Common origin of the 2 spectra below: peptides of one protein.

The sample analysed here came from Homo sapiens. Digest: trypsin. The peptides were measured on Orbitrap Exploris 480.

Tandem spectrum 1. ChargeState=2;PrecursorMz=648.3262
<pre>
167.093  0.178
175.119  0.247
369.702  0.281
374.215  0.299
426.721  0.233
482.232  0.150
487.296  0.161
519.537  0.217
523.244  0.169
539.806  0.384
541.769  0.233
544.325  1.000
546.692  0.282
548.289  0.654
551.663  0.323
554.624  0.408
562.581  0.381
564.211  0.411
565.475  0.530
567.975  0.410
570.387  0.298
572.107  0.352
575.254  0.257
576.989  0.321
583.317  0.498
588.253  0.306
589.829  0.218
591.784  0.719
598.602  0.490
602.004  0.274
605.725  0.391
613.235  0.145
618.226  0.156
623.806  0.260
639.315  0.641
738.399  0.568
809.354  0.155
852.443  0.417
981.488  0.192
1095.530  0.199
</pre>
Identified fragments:
mz,ion
544.325,y5
591.784,y10 2+
639.315,parent-H2O 2+
738.399,y6
852.443,y7
374.215,y3
369.702,y6 2+
175.119,y1
426.721,y7 2+
1095.530,y9
981.488,y8
487.296,y4
809.354,b7
Rank 1: LSNENH[+57.0215]GIAQR
Assignment confidence: 90%

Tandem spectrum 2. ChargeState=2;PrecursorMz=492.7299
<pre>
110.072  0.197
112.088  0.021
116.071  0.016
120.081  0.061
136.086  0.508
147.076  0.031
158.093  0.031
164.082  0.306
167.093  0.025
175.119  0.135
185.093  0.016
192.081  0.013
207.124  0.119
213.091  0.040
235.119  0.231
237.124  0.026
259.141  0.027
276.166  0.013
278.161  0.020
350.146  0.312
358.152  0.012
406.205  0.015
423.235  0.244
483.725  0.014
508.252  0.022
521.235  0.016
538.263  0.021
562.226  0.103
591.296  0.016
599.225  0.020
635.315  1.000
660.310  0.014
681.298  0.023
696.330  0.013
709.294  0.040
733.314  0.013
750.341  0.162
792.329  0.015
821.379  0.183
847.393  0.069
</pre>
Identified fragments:
mz,ion
635.315,y5
136.086,a1
350.146,b3
164.082,b1
423.235,y3
235.119,b2
110.072,imm. H
821.379,y7
750.341,y6
175.119,y1
207.124,a2
562.226,b5
120.081,imm. F
709.294,b6
158.093,y1-NH3
259.141,y2-NH3
681.298,a6
112.088,imm. R-NH3
538.263,y4
521.235,y4-NH3
406.205,y3-NH3
792.329,b7-H2O
483.725,parent-H2O 2+
276.166,y2
733.314,y6-NH3
Rank 1: [+26.0157]-HADPDFTR
Assignment confidence: 85%

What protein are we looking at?
Inter-alpha-trypsin inhibitor heavy chain H2 (ITIH2, P19823).

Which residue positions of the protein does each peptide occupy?
LSNENHGIAQR (465-475), HADPDFTR (574-581).

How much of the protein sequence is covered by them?
Of 946 residues, they cover 19 (2%).